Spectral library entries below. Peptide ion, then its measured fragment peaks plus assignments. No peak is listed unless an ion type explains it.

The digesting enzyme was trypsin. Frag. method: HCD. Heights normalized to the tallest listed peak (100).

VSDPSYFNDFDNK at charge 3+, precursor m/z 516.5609
120.081 100 imm F
129.102 31 y1-H2O
130.086 9 y1-NH3
136.076 87 imm Y
147.113 26 y1
159.113 7 a2
244.129 6 y2-NH3
261.156 16 y2
284.125 8 b3-H2O
302.134 6 b3
330.144 6 int. PSY-H2O
348.156 7 int. PSY
468.210 7 b5-H2O
523.249 9 y4
631.275 6 b6-H2O
638.280 8 y5
649.285 9 b6
752.321 11 y6
Certainty: 99%

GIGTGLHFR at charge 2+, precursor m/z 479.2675
110.071 58 imm H
120.081 23 imm F
131.082 5 int. GT-CO
143.118 100 a2
159.077 4 int. GT
171.113 20 b2
175.119 24 y1
228.135 13 b3
315.181 5 y5++
322.188 8 y2
365.704 8 y6++
385.208 8 y7-H2O++
394.215 8 y7++
442.219 4 y3-NH3
459.243 11 y3
572.332 5 y4
629.352 22 y5
730.407 10 y6
769.411 8 y7-H2O
770.396 5 y7-NH3
787.422 64 y7
Certainty: 99%

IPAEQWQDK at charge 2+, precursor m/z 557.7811
101.071 4 imm Q
129.102 15 y1-H2O
130.087 9 y1-NH3
141.102 32 int. PA-CO
147.113 15 y1
159.092 5 imm W
169.098 29 int. PA
183.150 11 a2
201.087 3 int. AE
211.145 11 b2
244.093 2 int. QD
258.109 4 int. EQ
262.140 16 y2
298.140 14 int. PAE
315.145 4 int. QW
329.146 7 int. AEQ
372.189 6 y3-H2O
373.172 8 y3-NH3
390.199 9 y3
426.201 12 int. PAEQ
430.173 2 int. WQD
443.203 2 int. QWQ
492.234 4 y8-H2O++
492.726 8 y8-NH3++
501.239 100 y8++
515.224 3 int. AEQW
576.278 23 y4
612.279 7 int. PAEQW
686.328 4 y5-H2O
687.314 8 y5-NH3
704.338 16 y5
740.340 5 int. PAEQWQ
815.372 7 y6-H2O
833.380 38 y6
887.392 4 y7-NH3
904.417 70 y7
1001.471 35 y8
Certainty: 99%